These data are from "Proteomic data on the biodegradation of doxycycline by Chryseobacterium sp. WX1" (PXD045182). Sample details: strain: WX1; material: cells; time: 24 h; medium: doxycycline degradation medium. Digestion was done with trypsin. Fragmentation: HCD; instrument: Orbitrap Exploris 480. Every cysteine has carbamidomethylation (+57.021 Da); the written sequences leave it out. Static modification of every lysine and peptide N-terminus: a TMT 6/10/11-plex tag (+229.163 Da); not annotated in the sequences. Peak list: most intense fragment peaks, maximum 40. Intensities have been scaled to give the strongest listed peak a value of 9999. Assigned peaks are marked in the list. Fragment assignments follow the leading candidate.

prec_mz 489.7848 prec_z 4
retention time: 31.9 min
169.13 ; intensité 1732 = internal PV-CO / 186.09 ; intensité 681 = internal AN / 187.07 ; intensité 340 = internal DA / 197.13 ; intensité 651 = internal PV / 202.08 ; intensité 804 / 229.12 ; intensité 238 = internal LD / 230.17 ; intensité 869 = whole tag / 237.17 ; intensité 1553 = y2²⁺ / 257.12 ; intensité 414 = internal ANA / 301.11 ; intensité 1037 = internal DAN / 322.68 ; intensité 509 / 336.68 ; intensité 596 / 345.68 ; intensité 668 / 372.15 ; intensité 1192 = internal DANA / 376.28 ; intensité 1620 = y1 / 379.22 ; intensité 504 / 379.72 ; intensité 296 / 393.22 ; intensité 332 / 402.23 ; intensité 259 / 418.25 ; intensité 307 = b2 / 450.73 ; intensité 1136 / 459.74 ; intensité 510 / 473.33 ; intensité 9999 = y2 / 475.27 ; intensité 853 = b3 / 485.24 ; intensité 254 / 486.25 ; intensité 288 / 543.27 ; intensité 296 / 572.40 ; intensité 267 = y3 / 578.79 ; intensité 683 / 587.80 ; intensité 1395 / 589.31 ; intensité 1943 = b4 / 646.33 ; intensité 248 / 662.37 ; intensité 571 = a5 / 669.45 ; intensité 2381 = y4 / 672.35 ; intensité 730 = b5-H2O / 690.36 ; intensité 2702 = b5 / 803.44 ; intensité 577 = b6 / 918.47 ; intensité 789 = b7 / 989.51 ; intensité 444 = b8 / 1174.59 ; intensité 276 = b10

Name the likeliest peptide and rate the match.
TSGNTLDANAIPVPK
Est. probability: 0.99

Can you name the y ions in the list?
y1, y2, y3 and y4.